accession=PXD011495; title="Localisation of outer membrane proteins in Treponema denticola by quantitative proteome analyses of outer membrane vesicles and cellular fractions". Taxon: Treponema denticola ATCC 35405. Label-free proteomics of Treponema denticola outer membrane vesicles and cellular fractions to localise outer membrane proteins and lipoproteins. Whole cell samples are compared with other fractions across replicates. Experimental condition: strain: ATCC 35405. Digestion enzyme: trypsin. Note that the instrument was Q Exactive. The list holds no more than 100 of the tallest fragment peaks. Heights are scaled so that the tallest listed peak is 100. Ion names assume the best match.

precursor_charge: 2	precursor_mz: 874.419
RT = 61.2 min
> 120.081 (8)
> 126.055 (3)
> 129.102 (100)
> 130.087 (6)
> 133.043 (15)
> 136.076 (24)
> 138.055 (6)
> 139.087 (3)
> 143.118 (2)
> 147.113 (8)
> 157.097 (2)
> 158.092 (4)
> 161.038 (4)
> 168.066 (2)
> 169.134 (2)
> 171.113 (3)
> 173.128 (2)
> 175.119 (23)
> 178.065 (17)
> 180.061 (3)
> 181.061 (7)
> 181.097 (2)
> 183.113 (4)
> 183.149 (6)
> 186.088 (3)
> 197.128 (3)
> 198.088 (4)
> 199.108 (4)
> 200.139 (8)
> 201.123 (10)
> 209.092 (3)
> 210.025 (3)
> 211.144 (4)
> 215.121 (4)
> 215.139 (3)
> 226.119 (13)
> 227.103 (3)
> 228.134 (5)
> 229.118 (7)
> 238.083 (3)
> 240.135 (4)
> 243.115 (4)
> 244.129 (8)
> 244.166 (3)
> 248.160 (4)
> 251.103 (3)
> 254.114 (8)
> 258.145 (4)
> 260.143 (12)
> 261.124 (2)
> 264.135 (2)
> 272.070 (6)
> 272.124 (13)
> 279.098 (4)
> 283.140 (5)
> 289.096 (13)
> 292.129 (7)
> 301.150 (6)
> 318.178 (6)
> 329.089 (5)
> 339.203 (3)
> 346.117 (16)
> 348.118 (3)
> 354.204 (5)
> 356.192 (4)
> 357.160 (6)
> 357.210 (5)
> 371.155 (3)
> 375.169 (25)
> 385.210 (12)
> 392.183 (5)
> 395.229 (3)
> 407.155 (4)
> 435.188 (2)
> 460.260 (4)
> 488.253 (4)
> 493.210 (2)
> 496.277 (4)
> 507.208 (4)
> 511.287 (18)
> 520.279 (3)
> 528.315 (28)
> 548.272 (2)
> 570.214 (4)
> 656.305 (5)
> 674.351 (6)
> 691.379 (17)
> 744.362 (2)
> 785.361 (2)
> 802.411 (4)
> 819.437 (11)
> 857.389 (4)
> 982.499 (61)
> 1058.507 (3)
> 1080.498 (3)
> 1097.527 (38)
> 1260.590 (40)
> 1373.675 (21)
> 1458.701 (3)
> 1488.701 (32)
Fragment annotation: 175.119: y1, 318.178: y2, 528.315: y4, 691.379: y5, 819.437: y6, 982.499: y7, 1097.527: y8, 1260.590: y9, 1373.675: y10, 1488.701: y11, 260.143: b2, 375.169: b3, 488.253: b4, 158.092: y1-NH3, 301.150: y2-NH3, 511.287: y4-NH3, 674.351: y5-NH3, 802.411: y6-NH3, 1080.498: y8-NH3, 243.115: b2-NH3, 357.160: b3-H2O, 460.260: a4, 183.149: int. PI-CO, 201.123: int. DL-CO, 211.144: int. PI, 229.118: int. DL, 244.129: int. KD, 251.103: int. YD-CO, 261.124: int. YP, 264.135: int. YQ-CO, 279.098: int. YD, 292.129: int. YQ, 354.204: int. PIE(me), 392.183: int. DLY, 407.155: int. DYQ, 507.208: int. DLYD, 520.279: int. KDLY, 136.076: imm(Y)
ID: MKDLYDYQYPIE(me)R (90%)
Modifications: methylation on E12
Molecular formula: C80H118N18O24S
Monoisotopic mass: 1746.8287 Da
Backbone bonds with an ion: 10 of 12
Protein match: Cytoplasmic filament protein A (cfpA, Q73PF7)
Protein positions: 508-520
Protein's organism: Treponema denticola